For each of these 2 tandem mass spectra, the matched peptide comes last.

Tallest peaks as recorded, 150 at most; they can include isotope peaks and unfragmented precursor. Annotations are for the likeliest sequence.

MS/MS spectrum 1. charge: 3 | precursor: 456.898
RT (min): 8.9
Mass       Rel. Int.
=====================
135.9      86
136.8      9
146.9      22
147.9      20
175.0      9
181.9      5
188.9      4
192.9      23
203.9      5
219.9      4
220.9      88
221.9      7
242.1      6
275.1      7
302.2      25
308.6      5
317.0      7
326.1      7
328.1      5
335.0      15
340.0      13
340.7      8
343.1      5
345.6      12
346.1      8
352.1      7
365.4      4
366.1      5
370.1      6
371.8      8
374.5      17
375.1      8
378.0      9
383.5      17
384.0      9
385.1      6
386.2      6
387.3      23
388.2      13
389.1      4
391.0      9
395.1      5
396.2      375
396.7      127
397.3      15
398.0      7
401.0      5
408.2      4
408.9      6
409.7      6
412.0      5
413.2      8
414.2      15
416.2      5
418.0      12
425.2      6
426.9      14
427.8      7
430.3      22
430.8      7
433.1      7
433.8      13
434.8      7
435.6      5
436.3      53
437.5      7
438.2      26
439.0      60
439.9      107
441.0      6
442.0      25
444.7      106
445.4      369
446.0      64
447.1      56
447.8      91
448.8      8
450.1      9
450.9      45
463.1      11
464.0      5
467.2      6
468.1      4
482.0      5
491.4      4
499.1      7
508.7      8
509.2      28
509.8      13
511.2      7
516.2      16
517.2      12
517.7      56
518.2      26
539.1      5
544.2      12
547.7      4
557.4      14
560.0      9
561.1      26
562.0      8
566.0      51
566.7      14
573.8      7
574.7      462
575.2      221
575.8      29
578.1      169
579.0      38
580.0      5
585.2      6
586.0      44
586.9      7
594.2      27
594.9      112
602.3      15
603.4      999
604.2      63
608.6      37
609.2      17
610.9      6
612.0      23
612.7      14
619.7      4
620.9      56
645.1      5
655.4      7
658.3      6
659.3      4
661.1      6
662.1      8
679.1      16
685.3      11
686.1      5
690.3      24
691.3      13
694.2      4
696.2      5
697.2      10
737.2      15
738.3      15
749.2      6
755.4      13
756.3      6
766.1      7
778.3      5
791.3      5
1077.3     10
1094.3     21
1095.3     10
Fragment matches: 146.9 -> y(1) +K, 302.2 -> y(5)++, 690.3 -> y(6) +S, 396.2 -> y(7)++ +T, 517.7 -> y(9)++ +QD, 574.7 -> y(10)++ +N, 220.9 -> b(2) +YG, 578.1 -> b(5) +NQD, 1094.3 -> b(10), 612.0 -> b(11)++ +K, 387.3 -> y(7)-H2O++, 444.7 -> y(8)-H2O++, 446.0 -> b(4)-NH3, 561.1 -> b(5)-NH3, 192.9 -> a(2), 603.4 -> y(5) or y(11)++, 450.9 -> precursor-H2O+++, 135.9 -> imm Y, 562.0 -> b(5)-NH3 isotope, 579.0 -> b(5) isotope, 691.3 -> y(6) isotope, 1095.3 -> b(10) isotope
Match: YGNQDTSSQLKK [99%]
Formula: C57H93N17O22
Calculated mass: 1367.6681 Da
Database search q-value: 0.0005
Source protein: Inter-alpha-trypsin inhibitor heavy chain H2 (ITIH2, P19823)
Taxon: Homo sapiens
Precursor neutral mass: 1367.672 Da
Cleavage: one end was not made by the enzyme

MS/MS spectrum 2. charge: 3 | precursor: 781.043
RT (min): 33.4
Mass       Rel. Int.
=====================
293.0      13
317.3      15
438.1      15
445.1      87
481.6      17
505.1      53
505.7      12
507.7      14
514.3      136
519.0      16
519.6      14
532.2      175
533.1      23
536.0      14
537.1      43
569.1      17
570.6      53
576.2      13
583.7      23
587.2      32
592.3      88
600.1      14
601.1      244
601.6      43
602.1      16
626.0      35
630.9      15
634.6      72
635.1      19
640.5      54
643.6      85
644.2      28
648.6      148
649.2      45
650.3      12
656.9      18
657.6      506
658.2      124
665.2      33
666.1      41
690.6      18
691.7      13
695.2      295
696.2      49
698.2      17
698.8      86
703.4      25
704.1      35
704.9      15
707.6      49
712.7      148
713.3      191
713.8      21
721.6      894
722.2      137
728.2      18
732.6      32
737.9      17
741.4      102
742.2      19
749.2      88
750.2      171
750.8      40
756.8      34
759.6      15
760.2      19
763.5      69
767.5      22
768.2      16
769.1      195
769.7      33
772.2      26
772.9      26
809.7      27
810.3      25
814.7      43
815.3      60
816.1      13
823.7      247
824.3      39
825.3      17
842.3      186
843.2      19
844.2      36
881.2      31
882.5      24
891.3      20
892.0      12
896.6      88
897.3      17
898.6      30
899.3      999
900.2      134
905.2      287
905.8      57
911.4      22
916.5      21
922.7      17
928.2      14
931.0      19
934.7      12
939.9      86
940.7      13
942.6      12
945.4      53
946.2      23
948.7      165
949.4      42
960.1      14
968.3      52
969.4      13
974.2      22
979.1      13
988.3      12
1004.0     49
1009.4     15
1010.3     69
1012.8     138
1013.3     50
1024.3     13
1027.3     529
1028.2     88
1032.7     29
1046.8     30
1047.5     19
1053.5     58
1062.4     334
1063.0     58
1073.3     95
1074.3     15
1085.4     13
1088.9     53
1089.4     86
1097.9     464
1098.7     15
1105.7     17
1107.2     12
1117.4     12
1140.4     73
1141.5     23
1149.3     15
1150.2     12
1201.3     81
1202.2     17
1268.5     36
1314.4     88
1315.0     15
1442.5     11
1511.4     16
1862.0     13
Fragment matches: 445.1 -> y(4), 532.2 -> y(5) +S, 695.2 -> y(6) +Y, 842.3 -> y(7) +F, 899.3 -> y(8) +G, 1027.3 -> y(9) +Q, 514.3 -> y(9)++, 1140.4 -> y(10) +L, 570.6 -> y(10)++, 1268.5 -> y(11) +Q, 634.6 -> y(11)++, 698.8 -> y(12)++ +Q, 749.2 -> y(13)++ +T, 968.3 -> y(17)++, 658.2 -> b(5), 844.2 -> b(7) +DA, 945.4 -> b(8) +T, 1073.3 -> b(9) +Q, 537.1 -> b(9)++, 1201.3 -> b(10) +Q, 601.1 -> b(10)++, 1314.4 -> b(11) +L, 657.6 -> b(11)++, 721.6 -> b(12)++ +Q, 750.2 -> b(13)++ +G, 823.7 -> b(14)++ +F, 905.2 -> b(15)++ +Y, 948.7 -> b(16)++ +S, 1012.8 -> b(17)++ +Q, 1062.4 -> b(18)++ +V, 1097.9 -> b(19)++ +A, 592.3 -> b(10)-H2O++, 648.6 -> b(11)-H2O++, 712.7 -> b(12)-H2O++, 741.4 -> b(13)-H2O++, 814.7 -> b(14)-H2O++, 939.9 -> b(16)-H2O++, 1088.9 -> b(19)-H2O++, 896.6 -> b(15)-H2O++ or b(15)-NH3++, 533.1 -> y(5) isotope, 696.2 -> y(6) isotope, 843.2 -> y(7) isotope, 900.2 -> y(8) isotope, 946.2 -> b(8) isotope, 1028.2 -> y(9) isotope, 1074.3 -> b(9) isotope, 1141.5 -> y(10) isotope, 1202.2 -> b(10) isotope
Match: IYEDHDATQQLQGFYSQVAK [90%]
Formula: C104H153N27O35
Calculated mass: 2340.1022 Da
Precursor neutral mass: 2340.107 Da

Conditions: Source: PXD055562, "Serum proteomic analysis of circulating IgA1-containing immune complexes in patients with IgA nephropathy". The sample under study is from Homo sapiens. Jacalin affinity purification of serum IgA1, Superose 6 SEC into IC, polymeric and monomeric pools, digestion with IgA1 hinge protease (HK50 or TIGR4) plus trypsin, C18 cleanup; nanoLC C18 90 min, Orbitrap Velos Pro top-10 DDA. Proteolysis was carried out with trypsin. Run on LTQ Orbitrap Velos. MS2 resolution: low (0.5 m/z tolerance).